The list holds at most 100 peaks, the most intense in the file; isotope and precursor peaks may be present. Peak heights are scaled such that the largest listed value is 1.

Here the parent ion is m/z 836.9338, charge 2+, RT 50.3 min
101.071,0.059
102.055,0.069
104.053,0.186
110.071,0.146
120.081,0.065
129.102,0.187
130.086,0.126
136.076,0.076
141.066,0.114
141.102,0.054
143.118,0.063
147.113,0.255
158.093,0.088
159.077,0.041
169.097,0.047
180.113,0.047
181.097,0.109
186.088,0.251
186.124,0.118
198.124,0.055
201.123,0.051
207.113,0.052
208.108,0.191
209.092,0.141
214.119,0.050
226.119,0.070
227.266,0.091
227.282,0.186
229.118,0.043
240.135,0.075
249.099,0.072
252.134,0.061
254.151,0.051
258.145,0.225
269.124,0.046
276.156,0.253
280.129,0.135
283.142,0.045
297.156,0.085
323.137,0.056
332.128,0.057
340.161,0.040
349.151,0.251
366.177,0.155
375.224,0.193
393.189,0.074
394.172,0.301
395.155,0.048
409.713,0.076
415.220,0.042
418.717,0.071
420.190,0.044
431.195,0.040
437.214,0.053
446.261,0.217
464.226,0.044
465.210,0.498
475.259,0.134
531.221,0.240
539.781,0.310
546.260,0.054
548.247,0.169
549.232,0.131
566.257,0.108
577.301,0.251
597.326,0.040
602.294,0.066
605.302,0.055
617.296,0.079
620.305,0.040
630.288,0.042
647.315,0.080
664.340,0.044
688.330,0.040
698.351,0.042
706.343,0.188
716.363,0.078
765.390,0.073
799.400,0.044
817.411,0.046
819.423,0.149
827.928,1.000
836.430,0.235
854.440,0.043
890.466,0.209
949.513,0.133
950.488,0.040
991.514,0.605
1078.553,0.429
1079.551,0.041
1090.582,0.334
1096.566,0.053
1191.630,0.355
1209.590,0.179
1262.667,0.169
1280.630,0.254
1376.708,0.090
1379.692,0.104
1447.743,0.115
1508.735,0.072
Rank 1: QPANATVTAIEMAVEK [99%]
Modifications: none; Elemental formula: C71H121N19O25S; Intensity explained: 69%; Cleavages seen: 14 of 15; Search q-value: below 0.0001
Peaks accounted for: 101.071 is a1 | 102.055 is E immonium | 104.053 is M immonium | 129.102 is y1-H2O | 130.086 is y1-NH3 | 141.102 is internal-PA-CO | 147.113 is y1 | 158.093 is internal-AN-CO | 169.097 is internal-PA | 186.088 is internal-AN | 198.124 is a2 | 201.123 is internal-TV | 208.108 is b2-H2O | 209.092 is b2-NH3 | 226.119 is b2 | 229.118 is internal-VE | 258.145 is y2-H2O | 276.156 is y2 | 280.129 is b3-NH3 | 283.142 is internal-PAN | 297.156 is b3 | 332.128 is internal-EMA | 375.224 is y3 | 393.189 is b4-H2O | 394.172 is b4-NH3 | 415.220 is internal-TAIE | 431.195 is internal-EMAV | 446.261 is y4 | 464.226 is b5-H2O | 465.210 is b5-NH3 | 566.257 is b6-NH3 | 577.301 is y5 | 664.340 is b7-H2O | 688.330 is y6-H2O | 706.343 is y6 | 765.390 is b8-H2O | 819.423 is y7 | 827.928 is parent-H2O^2+ | 854.440 is b9 | 890.466 is y8 | 949.513 is b10-H2O | 950.488 is b10-NH3 | 991.514 is y9 | 1078.553 is b11-H2O | 1079.551 is b11-H2O iso1 | 1090.582 is y10 | 1096.566 is b11 | 1191.630 is y11 | 1209.590 is b12-H2O | 1262.667 is y12 | 1280.630 is b13-H2O | 1376.708 is y13 | 1379.692 is b14-H2O | 1447.743 is y14 | 1508.735 is b15-H2O

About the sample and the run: Cleaved with trypsin. Frag. method: HCD.